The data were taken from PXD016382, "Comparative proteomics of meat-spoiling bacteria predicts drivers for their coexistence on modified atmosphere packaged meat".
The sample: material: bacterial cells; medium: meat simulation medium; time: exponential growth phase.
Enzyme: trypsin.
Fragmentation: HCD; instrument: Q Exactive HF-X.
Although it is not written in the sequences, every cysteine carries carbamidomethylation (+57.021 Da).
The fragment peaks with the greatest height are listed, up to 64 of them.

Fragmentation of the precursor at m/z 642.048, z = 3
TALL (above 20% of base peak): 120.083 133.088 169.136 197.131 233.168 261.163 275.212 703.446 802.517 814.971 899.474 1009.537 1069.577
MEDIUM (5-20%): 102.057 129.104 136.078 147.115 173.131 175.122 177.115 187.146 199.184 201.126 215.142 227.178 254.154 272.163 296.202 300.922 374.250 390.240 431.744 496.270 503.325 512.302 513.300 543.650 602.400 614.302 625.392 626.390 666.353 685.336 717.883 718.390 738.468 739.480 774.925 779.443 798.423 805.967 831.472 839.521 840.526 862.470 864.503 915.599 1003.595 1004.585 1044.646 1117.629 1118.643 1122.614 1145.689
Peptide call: VPVPTGS[Formyl]LTELVTVLDKK
Probability: 0.60
Runners-up: VPVPT[Formyl]GSLTELVTVLDKK 0.25
Peaks accounted for for the first candidate:
m/z 814.971: y15++
m/z 197.131: b2
m/z 169.136: a2
m/z 703.446: y6
m/z 275.212: y2
m/z 1009.537: b10
m/z 802.517: y7
m/z 503.325: y4
m/z 296.202: b3
m/z 129.104: y1-H2O
m/z 864.503: y16++
m/z 602.400: y5
m/z 805.967: y15-H2O++
m/z 215.142: int LT
m/z 915.599: y8
m/z 1122.614: b11
m/z 1145.689: y10
m/z 201.126: int VT
m/z 147.115: y1
m/z 102.057: Imm-E
m/z 862.470: b9-H2O
m/z 543.650: y15+++
m/z 187.146: int LT-CO
m/z 1044.646: y9
m/z 779.443: b8
m/z 390.240: y3
m/z 173.131: int VT-CO
m/z 666.353: b7